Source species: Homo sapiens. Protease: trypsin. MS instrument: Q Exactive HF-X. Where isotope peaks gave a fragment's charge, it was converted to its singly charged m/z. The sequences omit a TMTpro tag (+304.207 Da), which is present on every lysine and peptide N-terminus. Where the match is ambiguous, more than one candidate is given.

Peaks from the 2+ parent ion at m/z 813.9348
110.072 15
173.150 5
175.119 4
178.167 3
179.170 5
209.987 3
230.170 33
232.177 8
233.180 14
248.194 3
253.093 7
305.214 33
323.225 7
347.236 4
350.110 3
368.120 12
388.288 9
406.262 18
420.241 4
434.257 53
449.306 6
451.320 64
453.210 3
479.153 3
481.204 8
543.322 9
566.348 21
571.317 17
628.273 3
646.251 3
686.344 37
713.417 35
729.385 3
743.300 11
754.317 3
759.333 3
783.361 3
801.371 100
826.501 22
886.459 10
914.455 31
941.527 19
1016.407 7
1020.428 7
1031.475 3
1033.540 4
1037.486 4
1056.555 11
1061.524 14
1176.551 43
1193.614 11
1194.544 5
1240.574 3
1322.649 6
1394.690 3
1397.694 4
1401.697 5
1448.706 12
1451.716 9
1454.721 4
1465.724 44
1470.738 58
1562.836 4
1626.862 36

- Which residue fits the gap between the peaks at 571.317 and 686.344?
  The interval measures 115.027 and matches aspartate (D), residue mass 115.027.

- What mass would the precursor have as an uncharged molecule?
  (m/z − 1.00728) × 2 = 1625.855 Da.

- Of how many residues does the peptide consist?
  8 amino acid residues.

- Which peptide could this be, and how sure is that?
  1. EHDDIFDK (0.99)

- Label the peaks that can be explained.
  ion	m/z
imm. H	110.072
internal-HD	253.093
intact tag	305.214
internal-HDD	368.120
a1	406.262
b1	434.257
y1	451.320
internal-HDDI	481.204
a2	543.322
y2	566.348
b2	571.317
b3	686.344
y3	713.417
b4-H2O	783.361
b4	801.371
y4	826.501
a5	886.459
b5	914.455
y5	941.527
y6	1056.555
b6	1061.524
b7	1176.551
y7	1193.614
precursor	1626.862

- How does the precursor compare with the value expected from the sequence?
  The calculated value is m/z 813.9346, and the resulting error is +0.3 ppm.

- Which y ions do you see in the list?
  y1, y2, y3, y4, y5, y6 and y7.

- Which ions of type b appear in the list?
  b1, b2, b3, b4, b5, b6 and b7.